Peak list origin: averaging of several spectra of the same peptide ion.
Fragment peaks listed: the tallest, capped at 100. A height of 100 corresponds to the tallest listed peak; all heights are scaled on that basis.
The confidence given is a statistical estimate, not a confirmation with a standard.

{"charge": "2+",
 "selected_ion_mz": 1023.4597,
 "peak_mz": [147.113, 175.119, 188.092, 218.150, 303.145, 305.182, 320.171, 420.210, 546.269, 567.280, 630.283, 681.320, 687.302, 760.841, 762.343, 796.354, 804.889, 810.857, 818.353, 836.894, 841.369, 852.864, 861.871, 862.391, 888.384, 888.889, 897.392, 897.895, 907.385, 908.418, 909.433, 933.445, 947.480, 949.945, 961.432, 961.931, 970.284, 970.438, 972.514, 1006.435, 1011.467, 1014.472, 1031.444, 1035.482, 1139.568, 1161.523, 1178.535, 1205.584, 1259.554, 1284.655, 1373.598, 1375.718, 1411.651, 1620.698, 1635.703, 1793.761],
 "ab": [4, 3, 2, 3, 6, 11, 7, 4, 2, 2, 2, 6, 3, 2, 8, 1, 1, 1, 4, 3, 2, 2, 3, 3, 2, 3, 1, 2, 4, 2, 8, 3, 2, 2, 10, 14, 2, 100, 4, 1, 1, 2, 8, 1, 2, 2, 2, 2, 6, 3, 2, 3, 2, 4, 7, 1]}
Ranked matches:
* YRPETDM[+15.9949]A[+42.0470]DLDNFDSAK	near certain
Mods: oxidation on M7 and trimethylation on A8; Elemental formula: C87H132N22O33S; Calculated mass: 2044.9048 Da; Intensity explained: 22%; Bond coverage: 11 of 16; Protein match: Lysine--tRNA ligase (lysS, P0A8N3); Location: 336-352
Peak labels: [(147.113, "y1"), (218.150, "y2"), (303.145, "b2-NH3"), (305.182, "y3"), (320.171, "b2"), (420.210, "y4"), (546.269, "b4"), (567.280, "y5"), (630.283, "b5-NH3"), (681.320, "y6"), (762.343, "b6"), (796.354, "y7"), (909.433, "y8")]

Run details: Species of origin: Escherichia coli. The peptide ions were fragmented by HCD.